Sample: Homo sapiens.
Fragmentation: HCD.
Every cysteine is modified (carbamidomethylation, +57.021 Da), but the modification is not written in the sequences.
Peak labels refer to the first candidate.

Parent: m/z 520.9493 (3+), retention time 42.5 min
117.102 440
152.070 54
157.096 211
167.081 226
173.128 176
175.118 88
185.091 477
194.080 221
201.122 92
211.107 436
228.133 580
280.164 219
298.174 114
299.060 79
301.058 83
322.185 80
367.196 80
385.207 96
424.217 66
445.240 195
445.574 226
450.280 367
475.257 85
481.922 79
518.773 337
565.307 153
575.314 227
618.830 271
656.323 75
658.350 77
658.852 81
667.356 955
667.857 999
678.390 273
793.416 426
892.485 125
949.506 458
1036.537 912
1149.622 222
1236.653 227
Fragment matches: 175.118: y1 +R | 322.185: y2 +F | 450.280: y3 +K | 565.307: y4 +D | 678.390: y5 +L | 793.416: y6 +D | 892.485: y7 +V | 949.506: y8 +G | 475.257: y8++ | 1036.537: y9 +S | 518.773: y9++ | 1149.622: y10 +I | 575.314: y10++ | 1236.653: y11 +S | 618.830: y11++ | 667.356: y12++ +P | 445.240: y12+++ | 228.133: b2 +VQ | 658.350: y12-H2O++ | 211.107: b2-NH3 | 157.096: internal GV | 167.081: internal PS-H2O | 173.128: internal SI-CO | 185.091: internal PS | 201.122: internal SI | 280.164: internal PSI-H2O | 298.174: internal PSI | 385.207: internal PSIS | 445.574: y12+++ isotope | 658.852: y12-H2O++ isotope | 667.857: y12++ isotope
Suggested sequence: VQPSISGVDLDKFR
Posterior probability: 0.99
PTMs: none
Theoretical neutral mass: 1559.8308 Da
Cleavages seen: 12 of 13
From protein: Secretagogin (SCGN, O76038)
Residues: 233-246
Precursor neutral mass: 1559.826 Da